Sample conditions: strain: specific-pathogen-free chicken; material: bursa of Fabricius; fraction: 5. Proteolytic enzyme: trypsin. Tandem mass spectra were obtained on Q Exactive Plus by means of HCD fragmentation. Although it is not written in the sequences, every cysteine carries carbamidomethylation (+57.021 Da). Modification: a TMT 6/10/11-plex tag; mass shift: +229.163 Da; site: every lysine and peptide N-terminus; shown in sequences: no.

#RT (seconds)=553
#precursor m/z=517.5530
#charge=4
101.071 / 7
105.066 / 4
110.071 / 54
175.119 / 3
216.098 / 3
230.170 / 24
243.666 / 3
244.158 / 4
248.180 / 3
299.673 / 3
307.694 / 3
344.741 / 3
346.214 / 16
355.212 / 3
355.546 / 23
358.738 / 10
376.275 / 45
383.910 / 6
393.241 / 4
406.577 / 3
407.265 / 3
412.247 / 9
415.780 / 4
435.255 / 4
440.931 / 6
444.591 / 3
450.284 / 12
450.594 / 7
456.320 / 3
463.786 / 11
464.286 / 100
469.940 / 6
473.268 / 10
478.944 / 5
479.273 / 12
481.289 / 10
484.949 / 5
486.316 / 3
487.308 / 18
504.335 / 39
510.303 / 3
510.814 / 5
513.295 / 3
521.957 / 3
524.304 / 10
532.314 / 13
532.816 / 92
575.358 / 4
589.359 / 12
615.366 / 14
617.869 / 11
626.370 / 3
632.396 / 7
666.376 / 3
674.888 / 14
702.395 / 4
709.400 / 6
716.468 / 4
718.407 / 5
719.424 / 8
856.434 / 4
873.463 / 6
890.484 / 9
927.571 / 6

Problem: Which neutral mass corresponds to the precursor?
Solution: The value is 2066.183 Da, the product of (m/z − 1.00728) and 4.

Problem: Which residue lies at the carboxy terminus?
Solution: K, lysine.

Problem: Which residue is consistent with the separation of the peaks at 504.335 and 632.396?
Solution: The interval measures 128.061 and matches glutamine (Q), residue mass 128.059.

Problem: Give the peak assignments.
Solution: [(376.275, "y1"), (504.335, "y2"), (632.396, "y3"), (719.424, "y4"), (890.484, "y6"), (716.468, "b2"), (358.738, "b2(2+)"), (407.265, "b3(2+)"), (927.571, "b4"), (464.286, "b4(2+)"), (532.816, "b5(2+)"), (355.546, "b5(3+)"), (589.359, "b6(2+)"), (393.241, "b6(3+)"), (617.869, "b7(2+)"), (412.247, "b7(3+)"), (674.888, "b8(2+)"), (718.407, "b9(2+)"), (479.273, "b9(3+)"), (521.957, "b10(3+)"), (487.308, "y2-17"), (244.158, "y2-17(2+)"), (615.366, "y3-17"), (702.395, "y4-17"), (873.463, "y6-17"), (524.304, "b5-17(2+)"), (666.376, "b8-17(2+)"), (709.400, "b9-18(2+)"), (513.295, "prec-17(4+)"), (216.098, "int SQ"), (101.071, "immonium Q"), (110.071, "immonium H"), (230.170, "intact tag")]

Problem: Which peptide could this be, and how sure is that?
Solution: KEPNHLGNSQQK 0.99

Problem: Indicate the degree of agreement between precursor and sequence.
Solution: With a calculated m/z of 517.5533, the error comes to -0.6 ppm.